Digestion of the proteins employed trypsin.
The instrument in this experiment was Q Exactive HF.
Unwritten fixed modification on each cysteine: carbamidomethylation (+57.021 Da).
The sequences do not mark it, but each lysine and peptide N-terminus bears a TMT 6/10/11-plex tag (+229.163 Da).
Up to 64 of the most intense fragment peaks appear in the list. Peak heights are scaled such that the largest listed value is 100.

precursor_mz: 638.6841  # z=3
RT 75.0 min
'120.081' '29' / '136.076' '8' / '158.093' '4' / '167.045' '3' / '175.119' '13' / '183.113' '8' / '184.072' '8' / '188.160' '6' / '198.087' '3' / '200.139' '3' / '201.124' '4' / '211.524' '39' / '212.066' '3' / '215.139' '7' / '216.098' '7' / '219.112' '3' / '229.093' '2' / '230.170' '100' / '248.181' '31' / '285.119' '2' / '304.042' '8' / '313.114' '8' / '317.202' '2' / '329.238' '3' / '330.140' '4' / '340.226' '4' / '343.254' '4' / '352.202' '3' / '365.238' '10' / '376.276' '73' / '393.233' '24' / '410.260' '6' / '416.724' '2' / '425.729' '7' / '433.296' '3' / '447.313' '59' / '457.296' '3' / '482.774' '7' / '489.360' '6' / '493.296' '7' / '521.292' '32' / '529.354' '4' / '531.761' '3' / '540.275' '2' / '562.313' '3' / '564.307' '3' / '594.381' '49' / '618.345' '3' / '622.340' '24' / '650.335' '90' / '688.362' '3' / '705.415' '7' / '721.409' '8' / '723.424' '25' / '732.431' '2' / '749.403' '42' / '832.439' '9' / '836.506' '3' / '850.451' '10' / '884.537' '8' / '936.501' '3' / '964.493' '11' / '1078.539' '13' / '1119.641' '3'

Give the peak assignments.
- 230.170: cleaved tag
- 650.335: b3
- 376.276: y1
- 447.313: y2
- 594.381: y3
- 749.403: b4
- 521.292: b2
- 120.081: F immonium
- 723.424: y4
- 393.233: b1
- 622.340: a3
- 1078.539: b7
- 964.493: b6
- 365.238: a1
- 850.451: b5
- 832.439: b5-H2O
- 721.409: a4
- 183.113: int. VT-H2O
- 136.076: Y immonium
- 493.296: a2
- 705.415: y4-H2O
- 216.098: int. TN
- 201.124: int. VT
- 330.140: int. TNN
- 836.506: y5
- 198.087: int. TN-H2O
- 936.501: a6
- 219.112: int. FA
- 229.093: int. NN

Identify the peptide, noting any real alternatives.
* YQEVTNNLEFAK - 99%

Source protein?
Caprin-1 (Caprin1, Q60865), residues 97 to 108.